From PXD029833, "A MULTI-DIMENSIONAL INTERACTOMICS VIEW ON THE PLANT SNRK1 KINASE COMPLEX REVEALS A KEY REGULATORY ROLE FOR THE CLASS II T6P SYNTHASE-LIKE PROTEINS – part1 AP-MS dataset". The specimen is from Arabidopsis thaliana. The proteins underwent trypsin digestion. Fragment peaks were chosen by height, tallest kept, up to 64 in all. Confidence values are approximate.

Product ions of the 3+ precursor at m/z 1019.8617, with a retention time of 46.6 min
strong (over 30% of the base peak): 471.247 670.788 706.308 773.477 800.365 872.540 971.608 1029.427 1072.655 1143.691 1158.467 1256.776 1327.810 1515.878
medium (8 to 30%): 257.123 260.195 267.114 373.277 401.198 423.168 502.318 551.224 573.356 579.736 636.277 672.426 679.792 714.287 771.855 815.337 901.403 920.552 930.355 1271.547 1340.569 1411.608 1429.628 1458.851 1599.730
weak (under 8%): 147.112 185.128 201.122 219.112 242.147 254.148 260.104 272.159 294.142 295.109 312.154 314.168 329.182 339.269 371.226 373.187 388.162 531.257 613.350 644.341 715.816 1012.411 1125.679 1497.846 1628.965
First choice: YMQQYTDVELSALGMAIATVVTVAEILK, 90%
Modifications: none; Formula: C137H225N31O43S2; Bonds covered: 25 of 27; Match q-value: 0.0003; Protein: Alba DNA/RNA-binding protein (IRP5, Q9LP53); Species: Arabidopsis thaliana; Measured neutral mass: 3056.563 Da; Stretches of unproven order: Y1-M2, S11-A12
Peak identities:
ion	m/z
y1	147.112
int AL	185.128
int LS	201.122
int ALG	242.147
int LSA-H2O	254.148
int QQ	257.123
int MQ	260.104
y2	260.195
a2	267.114
int LSA	272.159
b2	295.109
int AEI	314.168
int SALG	329.182
int ATVV	371.226
int ALGM	373.187
y3	373.277
int MQQ	388.162
int ELSA	401.198
b3	423.168
y4	502.318
b4	551.224
y5	573.356
y6	672.426
b5	714.287
y7	773.477
b6	815.337
y8	872.540
b7	930.355
y9	971.608
b8-NH3	1012.411
b8	1029.427
y10	1072.655
y11-H2O	1125.679
y11	1143.691
b9	1158.467
y12	1256.776
b10	1271.547
y13	1327.810
b11-H2O	1340.569
b12-H2O	1411.608
b12	1429.628
y14	1458.851
y15	1515.878
b14	1599.730
y16	1628.965